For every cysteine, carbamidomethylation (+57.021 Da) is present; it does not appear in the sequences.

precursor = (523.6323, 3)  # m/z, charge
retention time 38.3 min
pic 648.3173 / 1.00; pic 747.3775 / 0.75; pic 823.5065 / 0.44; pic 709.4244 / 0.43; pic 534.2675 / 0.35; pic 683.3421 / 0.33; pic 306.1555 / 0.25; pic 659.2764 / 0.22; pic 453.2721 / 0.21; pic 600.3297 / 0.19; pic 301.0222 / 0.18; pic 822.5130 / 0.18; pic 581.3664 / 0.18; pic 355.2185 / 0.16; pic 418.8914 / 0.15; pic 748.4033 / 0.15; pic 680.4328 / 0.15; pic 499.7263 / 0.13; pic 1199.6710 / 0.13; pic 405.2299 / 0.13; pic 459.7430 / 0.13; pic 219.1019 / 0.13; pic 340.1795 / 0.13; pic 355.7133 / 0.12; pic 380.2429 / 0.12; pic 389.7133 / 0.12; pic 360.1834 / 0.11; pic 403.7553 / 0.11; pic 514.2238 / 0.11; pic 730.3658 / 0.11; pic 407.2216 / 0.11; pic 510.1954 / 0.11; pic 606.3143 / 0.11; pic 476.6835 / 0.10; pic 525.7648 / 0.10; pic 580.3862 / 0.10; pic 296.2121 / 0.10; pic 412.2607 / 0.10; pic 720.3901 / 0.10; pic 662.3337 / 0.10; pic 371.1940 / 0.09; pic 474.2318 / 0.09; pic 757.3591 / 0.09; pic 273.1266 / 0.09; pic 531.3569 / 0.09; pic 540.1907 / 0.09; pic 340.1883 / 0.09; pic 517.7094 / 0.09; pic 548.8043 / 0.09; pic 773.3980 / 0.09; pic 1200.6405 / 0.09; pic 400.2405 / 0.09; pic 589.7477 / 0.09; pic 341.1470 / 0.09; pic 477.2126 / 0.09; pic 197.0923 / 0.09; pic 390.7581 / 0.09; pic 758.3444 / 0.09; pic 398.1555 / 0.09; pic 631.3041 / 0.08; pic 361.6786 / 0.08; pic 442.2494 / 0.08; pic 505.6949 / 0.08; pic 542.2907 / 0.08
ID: LQKPIELVNEVMR
Assignment confidence: confident, 99%
Modified residues: none
Calculated mass: 1567.8756 Da
Bond coverage: 7 of 12
From protein: L,D-transpeptidase LdtD (ldtD, A0A0H3C6Z6)
Taxon: Caulobacter vibrioides
Precursor neutral mass: 1567.875 Da
Stretches of unproven order: L1-K3, P4-I5, V11-R13
Marked peaks: y5 648.3173, y6 747.3775, b6 709.4244, y4 534.2675, int. PIEL 453.2721, y10^2+ 600.3297, b7 822.5130, b6^2+ 355.2185, y3 405.2299, y6-NH3 730.3658, b5 580.3862, int. PIE 340.1883

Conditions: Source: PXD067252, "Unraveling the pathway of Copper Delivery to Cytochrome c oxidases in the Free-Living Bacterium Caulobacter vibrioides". The sample was taken from Caulobacter vibrioides NA1000. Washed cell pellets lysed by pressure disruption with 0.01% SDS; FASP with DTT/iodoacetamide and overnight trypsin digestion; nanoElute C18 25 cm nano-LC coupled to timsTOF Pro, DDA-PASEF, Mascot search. Cleavage enzyme: trypsin. Tandem mass spectra were obtained on timsTOF Pro.